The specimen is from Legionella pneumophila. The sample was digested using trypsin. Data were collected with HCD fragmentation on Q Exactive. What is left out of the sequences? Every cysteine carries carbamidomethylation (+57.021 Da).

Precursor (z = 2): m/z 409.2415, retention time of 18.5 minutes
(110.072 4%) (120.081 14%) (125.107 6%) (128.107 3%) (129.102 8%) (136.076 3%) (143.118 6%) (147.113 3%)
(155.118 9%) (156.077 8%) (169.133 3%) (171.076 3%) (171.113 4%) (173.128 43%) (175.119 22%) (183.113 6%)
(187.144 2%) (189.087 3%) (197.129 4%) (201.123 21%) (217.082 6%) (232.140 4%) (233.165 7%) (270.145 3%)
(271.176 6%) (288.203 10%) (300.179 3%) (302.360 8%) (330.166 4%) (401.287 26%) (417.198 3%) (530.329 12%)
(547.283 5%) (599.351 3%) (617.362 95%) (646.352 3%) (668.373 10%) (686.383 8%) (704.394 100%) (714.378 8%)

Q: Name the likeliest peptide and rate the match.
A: {"LSSEILR": "99%"}

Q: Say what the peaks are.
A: 173.13 [a2] | 175.12 [y1] | 183.11 [b2-H2O] | 189.09 [int SE-CO] | 201.12 [b2] | 217.08 [int SE] | 270.15 [b3-H2O] | 271.18 [y2-NH3] | 288.20 [y2] | 300.18 [y5-H2O^2] | 330.17 [int SEI] | 401.29 [y3] | 417.20 [b4] | 530.33 [y4] | 599.35 [y5-H2O] | 617.36 [y5] | 686.38 [y6-H2O] | 704.39 [y6]

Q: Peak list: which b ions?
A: b2 and b4.

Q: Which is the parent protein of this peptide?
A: Polyhydroxyalkanoate biosynthesis repressor PhaR (JBK99_07265, A0A128SU86), residues 68 to 74 (not unique: other genes encoding it, 2).

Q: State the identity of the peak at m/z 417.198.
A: m/z 417.198 corresponds to b4, i.e. the first 4 residues (LSSE), charge 1+.